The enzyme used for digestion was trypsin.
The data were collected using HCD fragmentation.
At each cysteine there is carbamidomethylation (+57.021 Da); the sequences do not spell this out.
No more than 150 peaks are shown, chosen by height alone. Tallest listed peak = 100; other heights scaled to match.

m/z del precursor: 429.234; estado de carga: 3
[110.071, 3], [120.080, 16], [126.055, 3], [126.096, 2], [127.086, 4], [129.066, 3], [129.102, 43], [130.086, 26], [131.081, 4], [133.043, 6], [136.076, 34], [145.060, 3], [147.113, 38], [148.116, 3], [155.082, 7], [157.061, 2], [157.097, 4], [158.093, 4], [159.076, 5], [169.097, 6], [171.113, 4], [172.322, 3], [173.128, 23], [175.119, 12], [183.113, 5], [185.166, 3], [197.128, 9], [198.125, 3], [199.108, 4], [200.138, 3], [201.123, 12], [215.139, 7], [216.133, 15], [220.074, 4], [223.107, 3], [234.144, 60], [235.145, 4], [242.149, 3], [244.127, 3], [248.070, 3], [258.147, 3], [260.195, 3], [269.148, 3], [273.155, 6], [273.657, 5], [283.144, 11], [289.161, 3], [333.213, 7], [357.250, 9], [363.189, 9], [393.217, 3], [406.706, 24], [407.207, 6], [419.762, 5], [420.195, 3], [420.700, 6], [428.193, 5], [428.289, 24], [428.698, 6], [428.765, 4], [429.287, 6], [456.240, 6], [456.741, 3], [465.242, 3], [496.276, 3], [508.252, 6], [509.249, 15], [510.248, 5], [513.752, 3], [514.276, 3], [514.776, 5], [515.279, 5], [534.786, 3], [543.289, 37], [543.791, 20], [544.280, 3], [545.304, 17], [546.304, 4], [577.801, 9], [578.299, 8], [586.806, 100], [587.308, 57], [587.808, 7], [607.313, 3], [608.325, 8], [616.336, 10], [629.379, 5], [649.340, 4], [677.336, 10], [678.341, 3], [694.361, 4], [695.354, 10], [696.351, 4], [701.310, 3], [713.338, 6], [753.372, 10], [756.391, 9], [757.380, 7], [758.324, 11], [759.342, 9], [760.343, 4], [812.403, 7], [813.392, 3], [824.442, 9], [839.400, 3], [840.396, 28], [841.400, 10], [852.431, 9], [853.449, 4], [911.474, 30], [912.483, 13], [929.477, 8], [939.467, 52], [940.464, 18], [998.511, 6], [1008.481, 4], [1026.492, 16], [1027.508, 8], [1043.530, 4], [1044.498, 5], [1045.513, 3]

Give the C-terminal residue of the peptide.
K (lysine).

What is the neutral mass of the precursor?
1284.680 Da, the result of (m/z minus 1.00728) times 3.

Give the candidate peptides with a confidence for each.
ISGVNRYYVSK
How sure: 0.99
Also possible: none

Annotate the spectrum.
y10++ (586.806); y2 (234.144); y10++ 13C (587.308); y1-H2O (129.102); y1 (147.113); y9++ (543.289); Y immonium (136.076); y7-H2O (911.474); y1-NH3 (130.086); a2 (173.128); y9++ 13C (543.791); y2-H2O (216.133); y7-H2O 13C (912.483); b2 (201.123); y10-H2O++ (577.801); y7 (929.477); y10-H2O++ 13C (578.299); y10++ 13C2 (587.808); y3 (333.213); y7-H2O++ (456.240); y8++ (514.776); b2-H2O (183.113); y8++ 13C (515.279); internal GV (157.097); y2 13C (235.145); internal SG (145.060); y4 (496.276); internal SGV (244.127); y7-H2O++ 13C (456.741); y1 13C (148.116); y7++ (465.242); b3 (258.147)

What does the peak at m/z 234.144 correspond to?
The signal at m/z 234.144 corresponds to y2, namely the last 2 residues (SK), charge 1+.

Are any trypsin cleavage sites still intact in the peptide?
Yes, 1: after R6.

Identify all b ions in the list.
b2 and b3.